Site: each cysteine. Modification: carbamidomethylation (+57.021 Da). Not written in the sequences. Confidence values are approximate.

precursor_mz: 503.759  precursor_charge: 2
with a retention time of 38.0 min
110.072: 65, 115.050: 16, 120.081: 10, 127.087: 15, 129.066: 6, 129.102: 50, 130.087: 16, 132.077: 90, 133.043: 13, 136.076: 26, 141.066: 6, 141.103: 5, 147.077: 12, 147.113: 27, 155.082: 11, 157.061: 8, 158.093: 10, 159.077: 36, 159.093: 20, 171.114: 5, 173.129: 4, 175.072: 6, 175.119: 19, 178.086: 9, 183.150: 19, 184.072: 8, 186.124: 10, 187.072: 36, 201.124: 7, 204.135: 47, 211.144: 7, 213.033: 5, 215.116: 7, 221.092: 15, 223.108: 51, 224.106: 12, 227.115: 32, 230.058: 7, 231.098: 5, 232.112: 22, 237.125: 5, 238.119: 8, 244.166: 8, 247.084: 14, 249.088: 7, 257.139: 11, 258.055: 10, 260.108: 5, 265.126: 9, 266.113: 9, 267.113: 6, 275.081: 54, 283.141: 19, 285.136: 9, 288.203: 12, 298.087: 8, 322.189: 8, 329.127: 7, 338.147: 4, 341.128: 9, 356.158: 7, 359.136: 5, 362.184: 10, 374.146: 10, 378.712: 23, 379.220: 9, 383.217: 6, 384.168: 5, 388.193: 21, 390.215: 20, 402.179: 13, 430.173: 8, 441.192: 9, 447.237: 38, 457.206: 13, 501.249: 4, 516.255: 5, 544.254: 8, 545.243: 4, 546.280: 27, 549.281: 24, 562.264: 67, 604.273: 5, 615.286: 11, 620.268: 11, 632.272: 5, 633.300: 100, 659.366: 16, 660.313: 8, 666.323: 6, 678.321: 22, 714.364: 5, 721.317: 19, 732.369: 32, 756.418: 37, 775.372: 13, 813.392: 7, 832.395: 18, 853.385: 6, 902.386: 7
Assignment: SYPLYHAR
Confidence: 99%
PTMs: none
Molecular formula: C47H67N13O12
Calculated monoisotopic mass: 1005.5032 Da
Bonds covered: 5 of 7
Measured neutral mass: 1005.503 Da
Residues the ladder does not order: S1-Y2, H6-A7
Fragment annotation:
110.072: immonium H
136.076: immonium Y
158.093: y1-NH3
175.119: y1
223.108: a2
378.712: y6++
383.217: y3
546.280: y4
659.366: y5
756.418: y6
832.395: b7

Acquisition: Species: Bombyx mori. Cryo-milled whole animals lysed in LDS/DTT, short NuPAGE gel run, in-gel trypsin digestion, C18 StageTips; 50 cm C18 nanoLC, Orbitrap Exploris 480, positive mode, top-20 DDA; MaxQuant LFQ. Digestion: trypsin. Which instrument and fragmentation? Orbitrap Exploris 480 and HCD.